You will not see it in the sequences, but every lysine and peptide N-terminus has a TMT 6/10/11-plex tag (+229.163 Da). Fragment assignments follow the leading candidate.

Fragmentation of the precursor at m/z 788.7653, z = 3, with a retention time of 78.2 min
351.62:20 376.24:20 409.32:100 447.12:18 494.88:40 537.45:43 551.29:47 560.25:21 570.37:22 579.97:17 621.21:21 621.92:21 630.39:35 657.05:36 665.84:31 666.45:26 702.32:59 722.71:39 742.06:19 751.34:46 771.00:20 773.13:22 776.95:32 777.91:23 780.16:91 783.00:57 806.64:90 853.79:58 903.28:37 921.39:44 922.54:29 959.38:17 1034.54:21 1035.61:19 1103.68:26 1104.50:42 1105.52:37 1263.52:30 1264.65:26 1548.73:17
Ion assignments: 351.62 (b2++) | 409.32 (b3++) | 447.12 (y4) | 494.88 (b5++) | 551.29 (b6++) | 560.25 (y5) | 579.97 (b7++) | 630.39 (b8++) | 657.05 (b9-H2O++) | 665.84 (b9++) | 702.32 (b2) | 722.71 (b10++) | 771.00 (b11-H2O++) | 780.16 (b11++) | 783.00 (p-H2O+++) | 806.64 (y7) | 853.79 (b12++) | 903.28 (b13++) | 921.39 (y8) | 922.54 (y8 13C) | 959.38 (b14++) | 1034.54 (y9) | 1263.52 (y12) | 1264.65 (y12 13C)
Proposed sequence: KDDNGIGTAIDFVLSNAR (0.99)
Mods: only the fixed ones
Monoisotopic mass: 2363.2851 Da
Precursor error: -4.6 ppm
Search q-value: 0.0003
From protein: Mitochondrial dynamics protein MIEF1 (MIEF1, Q9NQG6)
Protein's organism: Homo sapiens
Observed mass: 2363.274 Da
Residues whose order the peaks leave open: K1-D2, N4-G5, S15-R18

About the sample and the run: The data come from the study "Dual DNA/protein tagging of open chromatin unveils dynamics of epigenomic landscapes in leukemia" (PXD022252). Source organism: Homo sapiens. Experimental condition: material: nuclear lysate; extract: streptavidin enrichment of biotin-tagged chromatin proteins. The peptides result from digestion with trypsin. Fragmentation: CID; instrument: LTQ Orbitrap. Fragment tolerance: 0.5 m/z.